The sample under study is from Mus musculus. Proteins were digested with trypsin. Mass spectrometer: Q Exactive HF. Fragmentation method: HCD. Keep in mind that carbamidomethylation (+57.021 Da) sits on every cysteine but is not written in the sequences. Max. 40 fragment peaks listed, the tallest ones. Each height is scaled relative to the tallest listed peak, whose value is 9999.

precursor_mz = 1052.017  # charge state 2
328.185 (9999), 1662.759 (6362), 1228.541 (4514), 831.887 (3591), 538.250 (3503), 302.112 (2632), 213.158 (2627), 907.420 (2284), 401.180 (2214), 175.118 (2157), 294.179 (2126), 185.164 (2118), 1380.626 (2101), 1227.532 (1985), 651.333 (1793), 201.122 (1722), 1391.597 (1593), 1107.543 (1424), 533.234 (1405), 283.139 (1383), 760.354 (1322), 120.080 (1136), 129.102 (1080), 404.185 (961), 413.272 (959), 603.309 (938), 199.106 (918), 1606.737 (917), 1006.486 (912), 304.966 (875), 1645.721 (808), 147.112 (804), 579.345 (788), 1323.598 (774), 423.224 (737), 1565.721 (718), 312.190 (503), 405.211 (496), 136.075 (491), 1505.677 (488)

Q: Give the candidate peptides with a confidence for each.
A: VLDIPGQGSETVFNIENDR [99%]

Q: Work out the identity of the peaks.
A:
m/z 120.080: immonium F
m/z 175.118: y1
m/z 185.164: a2
m/z 201.122: int TV
m/z 213.158: b2
m/z 283.139: int PGQ
m/z 328.185: b3
m/z 404.185: y3
m/z 533.234: y4
m/z 760.354: y6
m/z 831.887: y15++
m/z 907.420: y7
m/z 1006.486: y8
m/z 1107.543: y9
m/z 1323.598: y11
m/z 1380.626: y12
m/z 1565.721: y14
m/z 1645.721: y15-NH3
m/z 1662.759: y15

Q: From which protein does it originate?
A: Serine/threonine-protein kinase N2 (Pkn2, Q8BWW9), residues 594 to 612.

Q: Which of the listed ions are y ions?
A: y1, y3, y4, y6, y7, y8, y9, y11, y12, y14 and y15.

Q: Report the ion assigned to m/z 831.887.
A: That's y15++ at m/z 831.887, in other words the last 15 residues (PGQGSETVFNIENDR), charge 2+.

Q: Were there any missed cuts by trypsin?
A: No site was missed.